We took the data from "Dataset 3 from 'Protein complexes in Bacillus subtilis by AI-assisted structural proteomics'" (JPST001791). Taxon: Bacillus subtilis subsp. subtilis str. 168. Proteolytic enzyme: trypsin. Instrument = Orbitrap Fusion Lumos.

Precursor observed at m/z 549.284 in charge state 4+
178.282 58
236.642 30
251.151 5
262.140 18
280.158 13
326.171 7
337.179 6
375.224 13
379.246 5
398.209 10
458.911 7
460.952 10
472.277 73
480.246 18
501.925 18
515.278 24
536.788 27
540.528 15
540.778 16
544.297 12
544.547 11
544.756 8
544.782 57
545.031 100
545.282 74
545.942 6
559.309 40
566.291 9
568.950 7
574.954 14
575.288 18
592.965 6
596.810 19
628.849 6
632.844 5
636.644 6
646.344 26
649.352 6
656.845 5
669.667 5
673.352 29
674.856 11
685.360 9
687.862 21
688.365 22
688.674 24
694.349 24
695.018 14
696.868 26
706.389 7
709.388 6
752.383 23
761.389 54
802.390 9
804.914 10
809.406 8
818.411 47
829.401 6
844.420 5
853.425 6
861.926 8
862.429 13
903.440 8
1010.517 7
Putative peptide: LGVHIADVSHYVTENSPIDK
Certainty: 0.99
Alternative assignments: n/a
PTMs: none
Molecular formula: C97H152N26O32
Intensity explained: 70%
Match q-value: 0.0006
Protein: Ribonuclease R (rnr, O32231)
Measured neutral mass: 2193.107 Da
Fragment annotation:
236.642 → y4^2
251.151 → int(HI)
262.140 → y2
280.158 → y5^2
326.171 → int(PID)
337.179 → y6^2
375.224 → y3
398.209 → b11^3
472.277 → y4
515.278 → b10^2
544.782 → precursor-H2O^4
545.031 → precursor-NH3^4
545.282 → precursor-NH3^4 iso1
545.942 → b15^3
559.309 → y5
574.954 → b16^3
575.288 → b16^3 iso1
596.810 → b11^2
646.344 → b12^2
673.352 → y6
687.862 → b13-H2O^2
688.365 → b13-H2O^2 iso1
694.349 → y19^3
696.868 → b13^2
706.389 → b7
752.383 → b14-H2O^2
761.389 → b14^2
802.390 → y7
809.406 → b15-H2O^2
818.411 → b15^2
861.926 → b16^2
862.429 → b16^2 iso1
903.440 → y8